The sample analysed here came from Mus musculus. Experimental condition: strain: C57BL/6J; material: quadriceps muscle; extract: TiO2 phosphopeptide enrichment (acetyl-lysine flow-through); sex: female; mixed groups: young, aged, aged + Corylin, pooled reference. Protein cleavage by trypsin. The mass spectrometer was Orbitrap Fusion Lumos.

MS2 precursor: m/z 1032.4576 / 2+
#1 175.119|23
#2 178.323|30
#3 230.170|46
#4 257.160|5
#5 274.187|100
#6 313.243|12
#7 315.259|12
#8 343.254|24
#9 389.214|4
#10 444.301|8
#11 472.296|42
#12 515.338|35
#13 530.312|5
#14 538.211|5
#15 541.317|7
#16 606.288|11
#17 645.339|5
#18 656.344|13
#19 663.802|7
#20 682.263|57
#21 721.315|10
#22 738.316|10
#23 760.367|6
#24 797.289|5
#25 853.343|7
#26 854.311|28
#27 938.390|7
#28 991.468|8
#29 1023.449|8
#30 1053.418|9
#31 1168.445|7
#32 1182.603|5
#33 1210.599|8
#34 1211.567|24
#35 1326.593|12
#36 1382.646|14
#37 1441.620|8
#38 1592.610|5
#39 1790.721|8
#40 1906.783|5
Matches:
1. (tmt)-IEC(triox)DDK(tmt)GDGSC(mmts)DVR, probability 0.90
Modified residues: a TMT 6/10/11-plex tag on the N-terminus, trioxidation on C3, a TMT 6/10/11-plex tag on K6 and methylthio (MMTS) blocking on C11 | Calculated monoisotopic mass: 2062.9011 Da | Precursor mass error: -0.2 ppm | Explained intensity: 78% | Observed mass: 2062.901 Da
Fragment annotation:
y1 175.119
y2 274.187
y3 389.214
y4 538.211
y6 682.263
y7 797.289
y8 854.311
y9 1211.567
y9++ 606.288
y10 1326.593
y10++ 663.802
y11 1441.620
y11++ 721.315
y12 1592.610
b1 343.254
b2 472.296
b4 738.316
b5 853.343
b6 1210.599
b8 1382.646
b12 1790.721
y2-NH3 257.160
a1 315.259
a2 444.301
a6 1182.603
precursor-H2O++ 1023.449
int(DK(tmt)G) 530.312
int(DDK(tmt)G) 645.339
tag ion 230.170